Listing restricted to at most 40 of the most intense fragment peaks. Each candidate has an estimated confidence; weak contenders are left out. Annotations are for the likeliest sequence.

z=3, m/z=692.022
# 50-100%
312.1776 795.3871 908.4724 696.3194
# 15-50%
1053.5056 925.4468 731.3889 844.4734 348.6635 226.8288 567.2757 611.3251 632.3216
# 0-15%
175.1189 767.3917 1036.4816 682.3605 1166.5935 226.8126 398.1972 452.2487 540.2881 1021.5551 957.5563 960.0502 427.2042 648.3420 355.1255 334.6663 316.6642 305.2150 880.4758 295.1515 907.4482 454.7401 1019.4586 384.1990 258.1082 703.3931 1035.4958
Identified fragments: 312.1776 -> y2; 795.3871 -> b4; 908.4724 -> b5; 696.3194 -> b3; 1053.5056 -> y9; 925.4468 -> y8; 731.3889 -> b4-CH4SO; 844.4734 -> b5-CH4SO; 567.2757 -> b2; 611.3251 -> y5; 632.3216 -> b3-CH4SO; 175.1189 -> y1; 767.3917 -> a4; 1036.4816 -> y9-NH3; 682.3605 -> y6; 1166.5935 -> y10; 452.2487 -> b1; 540.2881 -> y4; 1021.5551 -> b6; 957.5563 -> b6-CH4SO; 427.2042 -> y3; 305.2150 -> intact tag; 880.4758 -> a5; 295.1515 -> y2-NH3; 258.1082 -> internal QE; 1035.4958 -> y9-H2O
Best match: (tmtpro)-M(ox)DEVLIQENAALDHR (very high)
Calculated monoisotopic mass: 2073.0485 Da | Bond coverage: 13 of 14 | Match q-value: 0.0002 | Order taken from the database: E8-N9

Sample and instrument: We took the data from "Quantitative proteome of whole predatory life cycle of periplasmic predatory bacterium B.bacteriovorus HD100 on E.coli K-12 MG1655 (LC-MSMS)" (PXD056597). The material is from Bdellovibrio bacteriovorus HD100. Recorded for this sample: strain: HD100 and K-12 MG1655; material: cell pellet; genotype: wild type; medium: Ca/HEPES buffer. The digest was prepared with trypsin. Run on Orbitrap Fusion Lumos.